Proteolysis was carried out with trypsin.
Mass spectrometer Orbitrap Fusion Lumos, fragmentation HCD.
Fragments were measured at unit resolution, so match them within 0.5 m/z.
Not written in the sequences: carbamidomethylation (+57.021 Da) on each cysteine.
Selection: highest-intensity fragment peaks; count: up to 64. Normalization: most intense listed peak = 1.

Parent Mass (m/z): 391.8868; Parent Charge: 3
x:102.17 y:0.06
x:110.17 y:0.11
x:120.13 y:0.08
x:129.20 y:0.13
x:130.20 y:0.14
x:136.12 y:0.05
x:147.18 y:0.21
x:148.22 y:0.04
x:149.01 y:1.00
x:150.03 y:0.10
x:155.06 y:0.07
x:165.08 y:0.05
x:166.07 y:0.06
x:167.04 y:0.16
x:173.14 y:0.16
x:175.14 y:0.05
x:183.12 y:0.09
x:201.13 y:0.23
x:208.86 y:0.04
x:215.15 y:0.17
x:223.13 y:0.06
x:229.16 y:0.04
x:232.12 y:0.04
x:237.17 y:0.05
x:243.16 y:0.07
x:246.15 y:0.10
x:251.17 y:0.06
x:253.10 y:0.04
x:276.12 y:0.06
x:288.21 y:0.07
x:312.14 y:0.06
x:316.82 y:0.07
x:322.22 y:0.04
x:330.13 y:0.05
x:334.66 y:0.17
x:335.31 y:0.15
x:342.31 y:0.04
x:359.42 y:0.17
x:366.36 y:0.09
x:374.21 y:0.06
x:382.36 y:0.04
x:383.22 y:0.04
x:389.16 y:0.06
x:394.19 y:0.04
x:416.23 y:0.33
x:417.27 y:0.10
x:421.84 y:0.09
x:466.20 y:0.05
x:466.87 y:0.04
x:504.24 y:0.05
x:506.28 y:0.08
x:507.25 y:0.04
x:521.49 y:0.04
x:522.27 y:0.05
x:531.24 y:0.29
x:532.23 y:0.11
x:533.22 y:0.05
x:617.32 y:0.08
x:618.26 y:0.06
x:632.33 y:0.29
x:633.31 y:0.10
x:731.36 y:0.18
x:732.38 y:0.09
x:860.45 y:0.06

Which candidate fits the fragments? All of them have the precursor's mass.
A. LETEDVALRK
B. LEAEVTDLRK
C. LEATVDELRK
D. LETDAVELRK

The answer is LEAEVTDLRK, option B. Series b and y, matched ions: 6 for A, 11 for B, 7 for C and 7 for D.

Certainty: secure, 99%
Ion assignments: y1+ 147.18, a2+ 215.15, b2+ 243.16, y5++ 316.82, b6++ 322.22, y6++ 366.36, y3+ 416.23, y3+ isotope 417.27, y7-H2O++ 421.84, y8++ 466.20, y4+ 531.24, y4+ isotope 532.23, y5+ 632.33, y5+ isotope 633.31, y6+ 731.36, y6+ isotope 732.38, y7+ 860.45